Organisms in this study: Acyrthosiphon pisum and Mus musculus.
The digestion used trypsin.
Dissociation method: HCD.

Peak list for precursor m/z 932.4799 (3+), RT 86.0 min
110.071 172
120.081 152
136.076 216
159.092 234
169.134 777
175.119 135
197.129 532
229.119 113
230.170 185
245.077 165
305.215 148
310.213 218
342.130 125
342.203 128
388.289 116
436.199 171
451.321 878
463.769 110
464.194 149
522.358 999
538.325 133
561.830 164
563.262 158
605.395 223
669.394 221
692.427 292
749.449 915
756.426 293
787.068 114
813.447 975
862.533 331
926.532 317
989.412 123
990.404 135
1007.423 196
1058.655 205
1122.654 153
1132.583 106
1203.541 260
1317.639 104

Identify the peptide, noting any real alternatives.
YGGWVDQNSPVLLDEPVLGSM[Oxidation]AK[TMTpro] (0.99)

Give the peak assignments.
imm(Y) 136.076; imm(W) 159.092; internal PV-28 169.134; internal PV 197.129; internal LD 229.119; internal DE 245.077; tag ion 305.215; internal PVL 310.213; internal DEP 342.130; internal LLD 342.203; a4 436.199; y1 451.321; y6(2+) 463.769; b4 464.194; y2 522.358; internal PVLLD 538.325; y8(2+) 561.830; b5 563.262; y3-64 605.395; y3 669.394; y4-64 692.427; y5-64 749.449; y4 756.426; y5 813.447; y6-64 862.533; y6 926.532; b9-18 989.412; b9-17 990.404; b9 1007.423; y8-64 1058.655; y8 1122.654; b11 1203.541

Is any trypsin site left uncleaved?
It has none.

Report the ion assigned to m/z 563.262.
The peak at m/z 563.262 comes from b5, that is, the first 5 residues (YGGWV), charge 1+.

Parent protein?
Aldo-keto reductase family 1 member C21 (Akr1c21, Q91WR5, Mus musculus), residues 224 to 246.

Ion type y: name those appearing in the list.
y1, y2, y3, y4, y5, y6 and y8.